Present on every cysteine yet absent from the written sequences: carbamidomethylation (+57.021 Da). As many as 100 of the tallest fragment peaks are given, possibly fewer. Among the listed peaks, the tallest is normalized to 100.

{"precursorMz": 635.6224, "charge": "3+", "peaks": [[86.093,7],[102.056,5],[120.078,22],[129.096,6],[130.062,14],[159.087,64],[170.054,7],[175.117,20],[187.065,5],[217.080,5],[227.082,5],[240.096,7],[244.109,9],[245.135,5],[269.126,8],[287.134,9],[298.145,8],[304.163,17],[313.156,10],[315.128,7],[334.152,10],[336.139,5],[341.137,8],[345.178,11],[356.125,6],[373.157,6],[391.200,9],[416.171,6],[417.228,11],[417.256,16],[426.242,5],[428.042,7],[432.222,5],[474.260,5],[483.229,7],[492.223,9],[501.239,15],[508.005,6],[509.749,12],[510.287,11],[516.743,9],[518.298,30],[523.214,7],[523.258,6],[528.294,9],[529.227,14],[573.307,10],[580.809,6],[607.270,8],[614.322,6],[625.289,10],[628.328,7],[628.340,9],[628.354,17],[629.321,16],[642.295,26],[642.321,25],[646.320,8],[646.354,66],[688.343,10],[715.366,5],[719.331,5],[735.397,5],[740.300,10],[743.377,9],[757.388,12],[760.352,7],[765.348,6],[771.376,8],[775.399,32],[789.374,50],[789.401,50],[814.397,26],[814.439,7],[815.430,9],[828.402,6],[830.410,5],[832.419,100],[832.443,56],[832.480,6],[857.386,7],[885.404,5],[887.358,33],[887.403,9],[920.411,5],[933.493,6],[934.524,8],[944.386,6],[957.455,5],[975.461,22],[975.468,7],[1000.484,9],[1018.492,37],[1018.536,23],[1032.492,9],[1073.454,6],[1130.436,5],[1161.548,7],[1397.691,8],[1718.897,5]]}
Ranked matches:
  TDKDS[Phospho]LFWGEQTIER, probability 95%
Mods: phosphorylation on S5; Precursor mass error: +5.3 ppm; Cleavages seen: 10 of 14; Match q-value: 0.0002; Protein match: Uncharacterized protein YccJ (yccJ, P0AB16); Protein positions: 58-72; Species: Escherichia coli; Measured neutral mass: 1903.845 Da; Order not fixed by the main ion series: T1-D2, D4-L6, T12-I13
Peak identities:
  832.419 y_7
  646.354 y_5
  789.374 b_7-H3PO4
  1018.492 y_8
  887.358 b_7
  775.399 y_6
  518.298 y_4
  814.397 y_7-H2O
  642.321 b_6-H3PO4
  120.078 immonium F
  975.461 b_8-H3PO4
  175.117 y_1
  304.163 y_2
  629.321 y_5-NH3
  501.239 y_8-NH3 2+
  529.227 b_5-H3PO4
  757.388 y_6-H2O
  509.749 y_8 2+
  345.178 b_3
  740.300 b_6
  628.340 y_5-H2O
  1032.492 b_9-H3PO4
  244.109 int WG
  287.134 y_2-NH3
  516.743 b_9-H3PO4 2+
  1000.484 y_8-H2O
  315.128 int GEQ
  1073.454 b_8
  1130.436 b_9
  217.080 b_2
  102.056 immonium E

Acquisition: The sample material stems from Escherichia coli. The sample: extract: phosphopeptide enrichment. Digestion: trypsin. The instrument in this experiment was TripleTOF 5600.